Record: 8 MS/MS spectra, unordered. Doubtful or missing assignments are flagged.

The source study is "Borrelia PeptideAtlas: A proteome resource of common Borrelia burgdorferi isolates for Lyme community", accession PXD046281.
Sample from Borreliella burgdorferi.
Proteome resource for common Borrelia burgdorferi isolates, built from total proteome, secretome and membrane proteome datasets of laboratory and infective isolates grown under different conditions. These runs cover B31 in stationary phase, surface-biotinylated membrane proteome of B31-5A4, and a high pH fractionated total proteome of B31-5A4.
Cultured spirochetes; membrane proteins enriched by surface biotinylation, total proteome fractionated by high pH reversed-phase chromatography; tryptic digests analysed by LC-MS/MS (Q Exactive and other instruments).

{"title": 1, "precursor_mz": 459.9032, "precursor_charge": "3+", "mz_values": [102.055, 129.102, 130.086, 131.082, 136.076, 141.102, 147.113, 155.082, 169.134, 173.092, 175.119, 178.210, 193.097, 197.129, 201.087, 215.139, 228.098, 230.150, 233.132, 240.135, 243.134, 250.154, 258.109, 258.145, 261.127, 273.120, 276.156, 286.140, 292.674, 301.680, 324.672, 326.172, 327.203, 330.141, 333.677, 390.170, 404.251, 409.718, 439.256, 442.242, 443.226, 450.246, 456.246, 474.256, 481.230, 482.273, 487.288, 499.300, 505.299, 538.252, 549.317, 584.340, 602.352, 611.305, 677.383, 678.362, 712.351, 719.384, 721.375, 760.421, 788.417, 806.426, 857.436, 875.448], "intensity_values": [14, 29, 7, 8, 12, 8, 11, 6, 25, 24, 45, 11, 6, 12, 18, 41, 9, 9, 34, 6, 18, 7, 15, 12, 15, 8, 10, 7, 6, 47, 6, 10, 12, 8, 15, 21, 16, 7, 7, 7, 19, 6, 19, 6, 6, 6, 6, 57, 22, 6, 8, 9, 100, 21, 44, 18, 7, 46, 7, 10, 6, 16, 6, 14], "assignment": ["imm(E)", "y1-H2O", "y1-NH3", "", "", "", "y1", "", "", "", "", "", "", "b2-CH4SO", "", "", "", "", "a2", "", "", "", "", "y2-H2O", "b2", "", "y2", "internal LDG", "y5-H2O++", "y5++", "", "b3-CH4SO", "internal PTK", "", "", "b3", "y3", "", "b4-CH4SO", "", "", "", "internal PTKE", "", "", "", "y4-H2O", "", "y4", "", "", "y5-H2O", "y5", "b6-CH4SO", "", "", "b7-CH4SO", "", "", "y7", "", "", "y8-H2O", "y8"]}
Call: M[Oxidation]LELDGTPTKEK [0.99]
Molecular formula: C58H100N14O22S
Precursor mass error: +1.5 ppm

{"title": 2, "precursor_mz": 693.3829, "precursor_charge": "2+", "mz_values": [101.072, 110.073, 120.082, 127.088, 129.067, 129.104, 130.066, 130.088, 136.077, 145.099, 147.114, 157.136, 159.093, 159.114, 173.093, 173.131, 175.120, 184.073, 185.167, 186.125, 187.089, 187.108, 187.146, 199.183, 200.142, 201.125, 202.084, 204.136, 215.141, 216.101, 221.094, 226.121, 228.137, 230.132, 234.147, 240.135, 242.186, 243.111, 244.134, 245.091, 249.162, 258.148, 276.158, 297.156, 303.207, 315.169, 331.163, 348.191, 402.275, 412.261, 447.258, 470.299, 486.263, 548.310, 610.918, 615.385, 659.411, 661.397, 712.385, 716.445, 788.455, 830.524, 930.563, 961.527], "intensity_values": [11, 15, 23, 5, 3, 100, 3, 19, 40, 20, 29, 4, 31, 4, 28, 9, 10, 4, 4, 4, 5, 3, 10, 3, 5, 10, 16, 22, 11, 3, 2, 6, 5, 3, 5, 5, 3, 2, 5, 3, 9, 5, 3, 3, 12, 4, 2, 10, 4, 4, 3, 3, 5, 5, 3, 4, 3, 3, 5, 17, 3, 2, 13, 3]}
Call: no confident match

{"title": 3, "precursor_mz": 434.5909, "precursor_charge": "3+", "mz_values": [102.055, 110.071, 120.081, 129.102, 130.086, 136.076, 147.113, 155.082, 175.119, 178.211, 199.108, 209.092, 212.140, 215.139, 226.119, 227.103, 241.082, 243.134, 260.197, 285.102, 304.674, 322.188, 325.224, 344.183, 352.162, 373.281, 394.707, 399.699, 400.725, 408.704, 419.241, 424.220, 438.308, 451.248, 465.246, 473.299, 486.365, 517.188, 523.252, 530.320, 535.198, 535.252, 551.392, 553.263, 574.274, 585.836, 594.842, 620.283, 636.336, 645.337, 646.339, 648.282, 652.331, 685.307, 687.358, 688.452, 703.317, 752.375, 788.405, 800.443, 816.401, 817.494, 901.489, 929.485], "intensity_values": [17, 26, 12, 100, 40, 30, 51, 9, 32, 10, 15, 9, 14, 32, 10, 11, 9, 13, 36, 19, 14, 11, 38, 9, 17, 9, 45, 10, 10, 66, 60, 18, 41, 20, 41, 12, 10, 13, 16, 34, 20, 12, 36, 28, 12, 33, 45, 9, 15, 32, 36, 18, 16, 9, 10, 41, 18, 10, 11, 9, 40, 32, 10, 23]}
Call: unidentified

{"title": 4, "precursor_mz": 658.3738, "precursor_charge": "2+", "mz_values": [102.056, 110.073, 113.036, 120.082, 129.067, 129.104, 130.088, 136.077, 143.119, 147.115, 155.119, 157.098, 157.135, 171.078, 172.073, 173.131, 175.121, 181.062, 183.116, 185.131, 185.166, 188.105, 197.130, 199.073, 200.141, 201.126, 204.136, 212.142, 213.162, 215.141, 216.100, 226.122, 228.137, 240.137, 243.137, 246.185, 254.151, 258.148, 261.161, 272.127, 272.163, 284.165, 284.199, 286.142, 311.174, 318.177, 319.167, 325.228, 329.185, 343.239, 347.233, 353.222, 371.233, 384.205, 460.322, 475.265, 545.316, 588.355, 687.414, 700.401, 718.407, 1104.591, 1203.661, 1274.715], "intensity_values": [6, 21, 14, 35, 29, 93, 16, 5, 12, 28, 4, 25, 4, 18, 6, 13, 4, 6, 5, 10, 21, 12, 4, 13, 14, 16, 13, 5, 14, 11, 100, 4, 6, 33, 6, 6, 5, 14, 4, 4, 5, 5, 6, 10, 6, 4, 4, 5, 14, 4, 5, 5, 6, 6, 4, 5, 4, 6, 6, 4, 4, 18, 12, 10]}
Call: no confident match

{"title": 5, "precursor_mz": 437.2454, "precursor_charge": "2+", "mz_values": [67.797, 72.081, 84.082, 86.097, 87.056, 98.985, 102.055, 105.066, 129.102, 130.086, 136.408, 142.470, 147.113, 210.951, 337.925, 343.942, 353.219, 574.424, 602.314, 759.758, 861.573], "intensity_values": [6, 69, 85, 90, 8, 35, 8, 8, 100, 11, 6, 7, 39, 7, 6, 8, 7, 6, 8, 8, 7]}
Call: not identified

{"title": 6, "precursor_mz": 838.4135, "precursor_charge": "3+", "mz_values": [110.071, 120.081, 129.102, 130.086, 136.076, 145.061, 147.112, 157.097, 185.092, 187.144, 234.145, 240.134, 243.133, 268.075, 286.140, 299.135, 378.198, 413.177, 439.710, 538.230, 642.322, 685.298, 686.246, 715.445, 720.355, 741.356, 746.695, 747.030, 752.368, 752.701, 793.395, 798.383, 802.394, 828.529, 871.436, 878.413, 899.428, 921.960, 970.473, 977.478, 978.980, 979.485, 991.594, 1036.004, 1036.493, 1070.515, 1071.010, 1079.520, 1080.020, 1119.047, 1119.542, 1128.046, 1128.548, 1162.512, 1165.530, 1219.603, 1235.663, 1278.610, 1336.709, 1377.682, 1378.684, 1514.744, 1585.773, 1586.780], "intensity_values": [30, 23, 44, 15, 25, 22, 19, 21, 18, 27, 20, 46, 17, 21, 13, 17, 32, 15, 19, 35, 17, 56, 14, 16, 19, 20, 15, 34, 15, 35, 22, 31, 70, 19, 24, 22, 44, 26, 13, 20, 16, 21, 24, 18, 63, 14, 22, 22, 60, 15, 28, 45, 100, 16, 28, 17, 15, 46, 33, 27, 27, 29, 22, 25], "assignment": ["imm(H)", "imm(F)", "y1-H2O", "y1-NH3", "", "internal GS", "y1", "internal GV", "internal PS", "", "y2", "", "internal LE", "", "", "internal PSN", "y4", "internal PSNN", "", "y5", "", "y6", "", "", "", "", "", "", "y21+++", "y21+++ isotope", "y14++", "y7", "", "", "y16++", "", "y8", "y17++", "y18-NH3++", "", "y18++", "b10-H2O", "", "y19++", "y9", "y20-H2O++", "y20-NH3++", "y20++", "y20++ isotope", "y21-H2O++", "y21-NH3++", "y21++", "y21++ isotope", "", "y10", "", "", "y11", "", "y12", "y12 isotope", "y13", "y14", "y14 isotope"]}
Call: [Acetyl]-TIPSNNTGVAHVLEHTIFC[Carbamidomethyl]GSSK as its M+2 isotope [0.75]; alternatively [Acetyl]-TIPSN[Deamidated]NTGVAHVLEHTIFC[Carbamidomethyl]GSSK as its M+1 isotope [0.10]; alternatively [Acetyl]-TIPSNN[Deamidated]TGVAHVLEHTIFC[Carbamidomethyl]GSSK as its M+1 isotope [0.05]
The 1 Da shift has two readings: isotope or deamidation.

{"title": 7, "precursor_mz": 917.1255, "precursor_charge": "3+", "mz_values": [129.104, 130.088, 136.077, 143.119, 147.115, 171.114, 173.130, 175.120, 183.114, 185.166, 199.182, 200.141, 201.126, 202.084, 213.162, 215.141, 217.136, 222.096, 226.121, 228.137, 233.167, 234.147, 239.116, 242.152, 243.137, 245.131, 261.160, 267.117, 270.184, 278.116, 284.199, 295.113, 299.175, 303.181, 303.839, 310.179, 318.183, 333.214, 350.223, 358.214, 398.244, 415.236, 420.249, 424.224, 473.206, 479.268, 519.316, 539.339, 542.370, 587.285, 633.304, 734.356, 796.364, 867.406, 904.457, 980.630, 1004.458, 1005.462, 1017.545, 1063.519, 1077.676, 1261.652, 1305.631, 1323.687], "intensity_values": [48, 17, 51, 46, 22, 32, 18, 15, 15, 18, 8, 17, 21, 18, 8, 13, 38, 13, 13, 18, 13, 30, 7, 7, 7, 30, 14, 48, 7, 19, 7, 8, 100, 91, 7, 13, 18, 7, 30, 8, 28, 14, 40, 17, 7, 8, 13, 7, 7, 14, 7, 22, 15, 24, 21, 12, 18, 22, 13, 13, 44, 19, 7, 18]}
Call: not identified

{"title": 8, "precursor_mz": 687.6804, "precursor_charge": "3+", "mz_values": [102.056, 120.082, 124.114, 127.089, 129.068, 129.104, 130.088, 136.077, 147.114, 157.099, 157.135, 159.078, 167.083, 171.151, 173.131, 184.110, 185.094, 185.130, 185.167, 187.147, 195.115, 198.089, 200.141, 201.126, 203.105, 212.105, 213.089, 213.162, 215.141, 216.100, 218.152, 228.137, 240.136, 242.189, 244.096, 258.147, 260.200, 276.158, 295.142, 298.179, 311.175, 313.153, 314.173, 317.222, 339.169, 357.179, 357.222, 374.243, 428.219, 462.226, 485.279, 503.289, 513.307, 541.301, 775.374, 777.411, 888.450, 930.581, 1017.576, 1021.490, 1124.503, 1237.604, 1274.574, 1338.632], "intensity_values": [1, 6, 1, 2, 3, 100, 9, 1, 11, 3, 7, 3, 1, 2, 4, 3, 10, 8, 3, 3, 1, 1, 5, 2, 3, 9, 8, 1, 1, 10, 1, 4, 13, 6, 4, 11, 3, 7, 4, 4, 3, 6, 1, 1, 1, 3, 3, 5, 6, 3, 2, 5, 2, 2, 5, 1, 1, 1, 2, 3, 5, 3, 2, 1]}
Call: not identified